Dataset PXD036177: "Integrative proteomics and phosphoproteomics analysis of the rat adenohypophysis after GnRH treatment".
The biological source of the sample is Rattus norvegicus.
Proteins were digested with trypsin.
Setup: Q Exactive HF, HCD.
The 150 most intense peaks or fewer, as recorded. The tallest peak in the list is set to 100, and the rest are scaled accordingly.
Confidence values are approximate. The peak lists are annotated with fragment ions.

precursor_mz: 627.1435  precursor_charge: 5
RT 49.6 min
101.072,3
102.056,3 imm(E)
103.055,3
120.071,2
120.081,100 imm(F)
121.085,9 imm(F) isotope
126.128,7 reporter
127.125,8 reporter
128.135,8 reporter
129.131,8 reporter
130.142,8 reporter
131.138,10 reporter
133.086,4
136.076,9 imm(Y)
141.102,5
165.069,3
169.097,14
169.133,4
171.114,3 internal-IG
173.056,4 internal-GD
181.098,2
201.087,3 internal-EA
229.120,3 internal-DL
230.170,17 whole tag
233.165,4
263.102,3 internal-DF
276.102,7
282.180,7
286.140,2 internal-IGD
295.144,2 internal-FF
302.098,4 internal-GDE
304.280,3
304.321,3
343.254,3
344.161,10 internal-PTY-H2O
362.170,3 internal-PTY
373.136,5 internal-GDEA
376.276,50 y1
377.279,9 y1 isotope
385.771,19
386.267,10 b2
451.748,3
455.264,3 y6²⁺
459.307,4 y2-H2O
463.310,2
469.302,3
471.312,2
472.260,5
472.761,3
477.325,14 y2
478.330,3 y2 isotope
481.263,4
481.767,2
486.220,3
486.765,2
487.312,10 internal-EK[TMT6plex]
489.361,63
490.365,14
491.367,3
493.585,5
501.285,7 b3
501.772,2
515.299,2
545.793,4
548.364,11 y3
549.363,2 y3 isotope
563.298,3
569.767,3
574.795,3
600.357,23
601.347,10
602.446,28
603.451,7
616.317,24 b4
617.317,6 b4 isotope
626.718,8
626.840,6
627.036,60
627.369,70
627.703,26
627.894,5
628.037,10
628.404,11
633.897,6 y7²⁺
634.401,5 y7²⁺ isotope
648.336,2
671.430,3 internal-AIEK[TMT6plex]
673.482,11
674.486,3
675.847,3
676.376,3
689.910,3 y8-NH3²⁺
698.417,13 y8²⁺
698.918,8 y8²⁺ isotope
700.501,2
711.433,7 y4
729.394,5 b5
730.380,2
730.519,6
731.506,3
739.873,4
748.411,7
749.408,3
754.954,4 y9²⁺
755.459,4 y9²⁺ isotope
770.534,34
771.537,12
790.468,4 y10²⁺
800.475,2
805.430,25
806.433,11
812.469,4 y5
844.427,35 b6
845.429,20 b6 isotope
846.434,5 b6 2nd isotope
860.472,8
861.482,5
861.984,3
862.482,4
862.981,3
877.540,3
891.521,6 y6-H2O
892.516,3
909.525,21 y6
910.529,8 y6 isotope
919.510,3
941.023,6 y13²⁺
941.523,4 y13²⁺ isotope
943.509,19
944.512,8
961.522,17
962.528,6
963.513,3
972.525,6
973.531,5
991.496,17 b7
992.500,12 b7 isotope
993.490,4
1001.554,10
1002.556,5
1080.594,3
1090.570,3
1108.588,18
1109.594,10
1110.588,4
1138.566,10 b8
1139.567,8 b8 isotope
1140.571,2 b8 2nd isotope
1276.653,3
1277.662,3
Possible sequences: {"[TMT6plex]-GVDDLDFFIGDEAIEK[TMT6plex]PTYATK[TMT6plex]": 0.99}
Error: +4.1 ppm
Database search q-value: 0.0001
From protein: Actin-related protein 3 (Actr3, Q4V7C7)
Organism: Rattus norvegicus
Precursor neutral mass: 3130.681 Da